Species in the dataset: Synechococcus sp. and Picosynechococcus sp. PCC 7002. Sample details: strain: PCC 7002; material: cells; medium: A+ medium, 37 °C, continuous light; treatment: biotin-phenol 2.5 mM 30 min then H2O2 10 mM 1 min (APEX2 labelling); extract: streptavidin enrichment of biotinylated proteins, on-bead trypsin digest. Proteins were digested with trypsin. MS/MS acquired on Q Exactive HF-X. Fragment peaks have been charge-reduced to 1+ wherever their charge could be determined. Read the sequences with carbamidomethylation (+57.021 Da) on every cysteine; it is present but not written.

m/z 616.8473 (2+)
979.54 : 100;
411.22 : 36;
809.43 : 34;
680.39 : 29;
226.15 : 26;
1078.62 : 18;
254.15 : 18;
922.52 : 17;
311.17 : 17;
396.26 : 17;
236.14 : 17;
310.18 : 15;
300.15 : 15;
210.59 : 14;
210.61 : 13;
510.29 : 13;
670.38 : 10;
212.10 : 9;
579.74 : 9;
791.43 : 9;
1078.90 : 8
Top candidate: GPVGLEGLVTYK
Certainty: 0.99
Molecular formula: C57H93N13O17
Calculated mass: 1231.6812 Da
Error: -1.0 ppm
Intensity explained: 82%
Cleavages seen: 8 of 11
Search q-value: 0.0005
Neutral mass: 1231.680 Da
Residues the ladder does not order: G1-P2, G7-L8, Y11-K12
Matched peaks:
- 979.54: y9
- 411.22: y3
- 809.43: y7
- 680.39: y6
- 226.15: a3
- 1078.62: y10
- 254.15: b3
- 922.52: y8
- 311.17: b4
- 236.14: b3-H2O
- 310.18: y2
- 300.15: int(GLE)
- 510.29: y4
- 791.43: y7-H2O